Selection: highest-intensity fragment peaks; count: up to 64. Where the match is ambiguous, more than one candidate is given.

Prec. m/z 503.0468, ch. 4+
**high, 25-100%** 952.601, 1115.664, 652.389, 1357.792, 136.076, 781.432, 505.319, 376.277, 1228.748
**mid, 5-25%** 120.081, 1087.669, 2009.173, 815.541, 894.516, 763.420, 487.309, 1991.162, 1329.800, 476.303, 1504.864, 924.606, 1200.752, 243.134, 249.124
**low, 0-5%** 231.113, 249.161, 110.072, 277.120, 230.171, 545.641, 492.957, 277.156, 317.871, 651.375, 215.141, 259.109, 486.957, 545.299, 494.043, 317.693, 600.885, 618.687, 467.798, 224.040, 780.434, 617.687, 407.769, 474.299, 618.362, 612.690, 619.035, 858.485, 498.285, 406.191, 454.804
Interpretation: (tmt)-LK(tmt)DHYLEFEK(tmt) [99%]
Modified residues: a TMT 6/10/11-plex tag on the N-terminus, a TMT 6/10/11-plex tag on K2 and a TMT 6/10/11-plex tag on K10
Chemical formula: C86[13C]12H152N17[15N]3O24
Theoretical neutral mass: 2008.1602 Da
Precursor error: -1.0 ppm
Explained intensity: 93%
Backbone bonds with an ion: 7 of 9
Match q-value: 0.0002
From protein: PH and SEC7 domain-containing protein 3 (Psd3, Q2PFD7)
Annotated peaks: 376.28 [y1+], 505.32 [y2+], 652.39 [y3+], 781.43 [y4+], 894.52 [y5+], 815.54 [b3+], 952.60 [b4+], 1115.66 [b5+], 1228.75 [b6+], 1357.79 [b7+], 1504.86 [b8+], 487.31 [y2-H2O+], 317.69 [y3-H2O++], 763.42 [y4-H2O+], 467.80 [b4-H2O++], 924.61 [a4+], 1087.67 [a5+], 1200.75 [a6+], 1329.80 [a7+], 2009.17 [prec+], 215.14 [internal LE-CO], 243.13 [internal LE], 249.12 [internal EF-CO], 249.16 [internal YL-CO], 259.11 [internal EF-H2O], 277.12 [internal EF], 277.16 [internal YL], 110.07 [imm H], 120.08 [imm F], 136.08 [imm Y], 230.17 [tag ion]

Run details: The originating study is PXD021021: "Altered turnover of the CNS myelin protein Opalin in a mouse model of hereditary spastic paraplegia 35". Sample species: Mus musculus. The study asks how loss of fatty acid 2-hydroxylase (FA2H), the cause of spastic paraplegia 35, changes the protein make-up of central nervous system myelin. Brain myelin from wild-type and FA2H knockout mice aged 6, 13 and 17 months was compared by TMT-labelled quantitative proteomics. Sample details: material: brain myelin; mixed conditions: wild type and FA2H knockout at 6, 13 and 17 months. enzyme=trypsin. The measurements were made on LTQ Orbitrap Velos. Multiply charged fragments may be listed at their singly charged m/z, since the data were charge-deconvoluted.